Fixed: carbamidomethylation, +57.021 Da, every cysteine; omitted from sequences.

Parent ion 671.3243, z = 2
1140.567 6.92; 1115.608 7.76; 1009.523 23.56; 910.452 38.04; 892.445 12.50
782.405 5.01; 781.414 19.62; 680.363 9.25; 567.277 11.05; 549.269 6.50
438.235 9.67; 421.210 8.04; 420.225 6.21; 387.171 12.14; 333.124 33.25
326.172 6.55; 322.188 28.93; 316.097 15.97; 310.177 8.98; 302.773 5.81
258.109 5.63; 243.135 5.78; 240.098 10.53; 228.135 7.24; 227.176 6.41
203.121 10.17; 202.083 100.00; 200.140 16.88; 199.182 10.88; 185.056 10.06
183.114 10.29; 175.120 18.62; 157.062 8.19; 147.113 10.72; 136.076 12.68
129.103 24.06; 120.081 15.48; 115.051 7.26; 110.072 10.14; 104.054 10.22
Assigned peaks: y1 +K = 147.113; y2 +Y = 310.177; y3 +Q = 438.235; y4 +E = 567.277; y5 +L = 680.363; y6 +T = 781.414; y7 +E = 910.452; y8 +V = 1009.523; y9 +M = 1140.567; b2 +SN = 202.083; b3 +M = 333.124; y1-H2O = 129.103; y3-H2O = 420.225; y3-NH3 = 421.210; y4-H2O = 549.269; y7-H2O = 892.445; b2-NH3 = 185.056; b3-NH3 = 316.097; int(EQ-H2O) = 240.098; int(LE) = 243.135; int(EQ) = 258.109; Imm-M = 104.054; Imm-Y = 136.076
Candidate sequences:
* SNMVETLEQYK	secure, 99%
Modifications: none | Chemical formula: C57H92N14O21S | Explained intensity: 68% | Order taken from the database: S1-N2

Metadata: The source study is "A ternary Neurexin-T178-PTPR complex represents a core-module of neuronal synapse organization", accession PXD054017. Organisms in this study: Mus musculus and Rattus norvegicus. The digestion used trypsin. Fragmentation was carried out by HCD.